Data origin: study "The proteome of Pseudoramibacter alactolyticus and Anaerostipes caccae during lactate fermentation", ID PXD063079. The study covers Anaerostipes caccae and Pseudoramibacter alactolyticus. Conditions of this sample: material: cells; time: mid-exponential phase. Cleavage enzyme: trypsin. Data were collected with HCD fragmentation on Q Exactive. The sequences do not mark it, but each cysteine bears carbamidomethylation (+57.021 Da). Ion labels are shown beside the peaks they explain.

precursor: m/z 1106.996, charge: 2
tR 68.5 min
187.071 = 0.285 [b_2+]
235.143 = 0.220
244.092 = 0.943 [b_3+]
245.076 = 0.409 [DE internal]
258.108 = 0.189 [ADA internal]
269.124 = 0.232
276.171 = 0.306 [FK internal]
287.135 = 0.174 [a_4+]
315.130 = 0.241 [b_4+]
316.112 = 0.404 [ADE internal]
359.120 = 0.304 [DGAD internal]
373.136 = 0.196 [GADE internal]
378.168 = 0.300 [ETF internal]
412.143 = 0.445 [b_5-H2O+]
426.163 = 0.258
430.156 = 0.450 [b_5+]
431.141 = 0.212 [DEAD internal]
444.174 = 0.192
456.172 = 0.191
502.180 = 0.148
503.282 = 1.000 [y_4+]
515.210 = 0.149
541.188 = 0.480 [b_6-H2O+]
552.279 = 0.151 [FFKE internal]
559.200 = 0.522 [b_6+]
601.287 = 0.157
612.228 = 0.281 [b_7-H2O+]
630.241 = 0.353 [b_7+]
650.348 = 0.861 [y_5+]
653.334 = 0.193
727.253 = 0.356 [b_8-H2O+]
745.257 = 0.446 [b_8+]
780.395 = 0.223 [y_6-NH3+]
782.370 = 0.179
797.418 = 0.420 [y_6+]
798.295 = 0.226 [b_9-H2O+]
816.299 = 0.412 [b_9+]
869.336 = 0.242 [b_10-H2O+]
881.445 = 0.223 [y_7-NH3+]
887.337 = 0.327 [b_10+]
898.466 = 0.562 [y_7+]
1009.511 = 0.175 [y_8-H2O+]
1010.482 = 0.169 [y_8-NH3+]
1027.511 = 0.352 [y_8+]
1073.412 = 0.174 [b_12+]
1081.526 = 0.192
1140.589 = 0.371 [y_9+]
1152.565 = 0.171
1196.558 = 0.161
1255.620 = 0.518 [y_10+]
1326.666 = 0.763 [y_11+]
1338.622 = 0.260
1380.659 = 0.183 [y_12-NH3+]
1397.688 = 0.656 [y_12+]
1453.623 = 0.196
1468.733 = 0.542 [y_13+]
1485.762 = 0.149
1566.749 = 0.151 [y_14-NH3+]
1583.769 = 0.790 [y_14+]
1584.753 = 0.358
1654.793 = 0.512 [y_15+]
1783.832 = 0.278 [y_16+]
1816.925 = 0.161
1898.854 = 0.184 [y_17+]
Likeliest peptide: ADGADEADAAADLETFFKENL
ID confidence: high, 99%
Molecular formula: C95H141N23O38
Intensity explained: 83%
Source protein: Phosphocarrier, HPr family (HMP0721_0030, E6MDE8)